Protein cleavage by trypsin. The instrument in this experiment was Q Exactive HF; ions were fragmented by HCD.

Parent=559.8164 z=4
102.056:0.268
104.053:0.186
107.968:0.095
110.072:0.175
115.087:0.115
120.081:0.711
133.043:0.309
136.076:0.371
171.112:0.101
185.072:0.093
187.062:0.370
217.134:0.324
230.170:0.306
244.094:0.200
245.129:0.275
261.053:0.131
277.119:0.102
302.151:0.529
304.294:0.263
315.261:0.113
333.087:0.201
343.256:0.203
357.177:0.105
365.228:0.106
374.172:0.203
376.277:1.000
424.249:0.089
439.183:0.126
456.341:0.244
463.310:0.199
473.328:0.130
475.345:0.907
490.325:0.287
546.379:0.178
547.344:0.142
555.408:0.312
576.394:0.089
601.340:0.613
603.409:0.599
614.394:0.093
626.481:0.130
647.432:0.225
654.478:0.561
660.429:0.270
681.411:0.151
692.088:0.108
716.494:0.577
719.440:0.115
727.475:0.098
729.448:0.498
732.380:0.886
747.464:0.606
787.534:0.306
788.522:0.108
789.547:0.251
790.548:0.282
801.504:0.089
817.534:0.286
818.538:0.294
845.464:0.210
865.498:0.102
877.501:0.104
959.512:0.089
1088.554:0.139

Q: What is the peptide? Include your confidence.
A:
  (tmt)-LEEMINELAVAM(ox)TAVK(tmt)	99%

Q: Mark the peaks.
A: immonium E (102.06), immonium M (104.05), cleaved tag (230.17), a1 (315.26), b1 (343.26), internal INE (357.18), internal EMI (374.17), y1 (376.28), y6-H2O++ (424.25), y2 (475.35), y3 (546.38), b3 (601.34), y4 (647.43), b4 (732.38), y6-CH4SO (801.50), b5 (845.46), y6 (865.50), b6 (959.51), b7 (1088.55)

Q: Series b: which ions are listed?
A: b1, b3, b4, b5, b6 and b7.

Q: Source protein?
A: Transmembrane emp24 domain-containing protein 2 (Tmed2, Q63524), residues 130 to 145; number of other genes with the same peptide: 1.